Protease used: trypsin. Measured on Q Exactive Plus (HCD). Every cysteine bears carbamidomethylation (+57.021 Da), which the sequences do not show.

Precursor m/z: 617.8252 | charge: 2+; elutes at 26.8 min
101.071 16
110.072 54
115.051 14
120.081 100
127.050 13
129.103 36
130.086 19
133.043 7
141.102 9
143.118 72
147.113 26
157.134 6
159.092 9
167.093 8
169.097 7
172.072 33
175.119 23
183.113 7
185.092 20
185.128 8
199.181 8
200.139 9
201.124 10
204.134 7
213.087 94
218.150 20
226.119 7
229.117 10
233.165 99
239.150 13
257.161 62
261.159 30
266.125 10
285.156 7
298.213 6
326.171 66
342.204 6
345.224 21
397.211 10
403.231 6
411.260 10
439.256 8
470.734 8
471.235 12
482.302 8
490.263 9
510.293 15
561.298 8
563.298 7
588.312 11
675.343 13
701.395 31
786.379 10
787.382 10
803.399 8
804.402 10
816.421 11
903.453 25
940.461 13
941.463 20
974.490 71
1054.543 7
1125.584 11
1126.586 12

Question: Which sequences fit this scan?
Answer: FIASDIQDVAR
P(correct): 0.99

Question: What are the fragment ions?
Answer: 101.07: immonium Q; 120.08: immonium F; 175.12: y1; 233.17: a2; 261.16: b2; 345.22: y3; 588.31: y5; 701.40: y6; 816.42: y7; 903.45: y8; 974.49: y9

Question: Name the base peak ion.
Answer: At m/z 120.081 the ion is immonium F, which denotes the immonium ion of phenylalanine.

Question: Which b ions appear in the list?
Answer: b2.

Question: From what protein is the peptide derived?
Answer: IMP dehydrogenase (A1507_16050, A0A177N7F4, Methylomonas koyamae), residues 889 to 899; number of other genes with the same peptide: 1.

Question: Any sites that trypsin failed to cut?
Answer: None present.